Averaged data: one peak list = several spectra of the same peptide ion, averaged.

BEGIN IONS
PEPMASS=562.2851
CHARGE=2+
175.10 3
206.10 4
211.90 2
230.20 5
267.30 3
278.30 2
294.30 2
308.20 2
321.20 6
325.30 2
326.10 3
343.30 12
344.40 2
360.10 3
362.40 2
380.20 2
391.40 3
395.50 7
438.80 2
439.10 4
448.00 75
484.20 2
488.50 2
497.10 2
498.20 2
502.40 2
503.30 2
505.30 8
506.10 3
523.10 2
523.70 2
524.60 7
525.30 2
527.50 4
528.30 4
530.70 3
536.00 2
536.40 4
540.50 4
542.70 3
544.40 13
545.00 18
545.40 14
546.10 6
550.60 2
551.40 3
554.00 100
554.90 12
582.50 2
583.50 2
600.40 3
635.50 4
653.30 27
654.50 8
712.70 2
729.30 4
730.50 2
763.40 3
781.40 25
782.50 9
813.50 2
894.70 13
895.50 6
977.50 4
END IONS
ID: NDLKEETFK
Confidence: 99%
Runners-up: n/a
Modifications: none | Molecular formula: C49H78N12O18 | Monoisotopic mass: 1122.5557 Da | Intensity explained: 41% | Bond coverage: 7 of 8 | Protein's organism: Gallus gallus
Matched peaks:
mz,ion
395.50,y3
653.30,y5
781.40,y6
391.40,y6^2+
894.70,y7
448.00,y7^2+
505.30,y8^2+
230.20,b2
343.30,b3
600.40,b5
729.30,b6
977.50,b8
635.50,y5-H2O
782.50,y6 13C

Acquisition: Biological source: Gallus gallus. Fragment ions were generated by CID. MS2 resolution: low (0.5 m/z tolerance).